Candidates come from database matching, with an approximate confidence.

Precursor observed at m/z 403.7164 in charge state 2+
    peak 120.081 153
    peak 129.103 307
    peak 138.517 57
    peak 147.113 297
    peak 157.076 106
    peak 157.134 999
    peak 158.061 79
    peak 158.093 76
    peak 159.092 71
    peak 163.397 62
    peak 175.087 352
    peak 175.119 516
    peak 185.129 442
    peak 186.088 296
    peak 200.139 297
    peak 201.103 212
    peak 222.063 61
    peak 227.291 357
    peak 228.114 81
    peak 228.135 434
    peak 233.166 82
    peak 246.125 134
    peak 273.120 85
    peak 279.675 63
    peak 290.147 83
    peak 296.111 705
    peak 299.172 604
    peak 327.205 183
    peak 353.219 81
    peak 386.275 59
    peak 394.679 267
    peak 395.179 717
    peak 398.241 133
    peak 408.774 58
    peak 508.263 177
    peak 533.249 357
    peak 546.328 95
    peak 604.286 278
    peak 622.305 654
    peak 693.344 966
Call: LANIVC(+45.99)K
Confidence: 80%
Alternatives: IANVIC(+45.99)K, probability 15%
Neutral mass: 805.418 Da
Identified fragments for the leading candidate: [(147.11, "y(1)"), (296.11, "y(2)"), (395.18, "y(3)"), (508.26, "y(4)"), (622.31, "y(5)"), (693.34, "y(6)"), (185.13, "b(2)"), (299.17, "b(3)"), (129.10, "y(1)-H2O"), (246.13, "y(4)-NH3++"), (157.13, "a(2)"), (158.09, "int AN-CO"), (186.09, "int AN"), (200.14, "int NI-CO"), (228.14, "int NI"), (327.21, "int NIV"), (398.24, "int ANIV")]

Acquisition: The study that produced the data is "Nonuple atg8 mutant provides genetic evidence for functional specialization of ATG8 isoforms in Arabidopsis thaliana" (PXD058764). The sample originates from Arabidopsis thaliana. Sample conditions: strain: Col-0; material: seedlings, 7-day-old; extract: streptavidin pull-down of biotinylated proteins, on-bead trypsin digest. Protease used: trypsin. Instrument and fragmentation method: Orbitrap Exploris 480, HCD.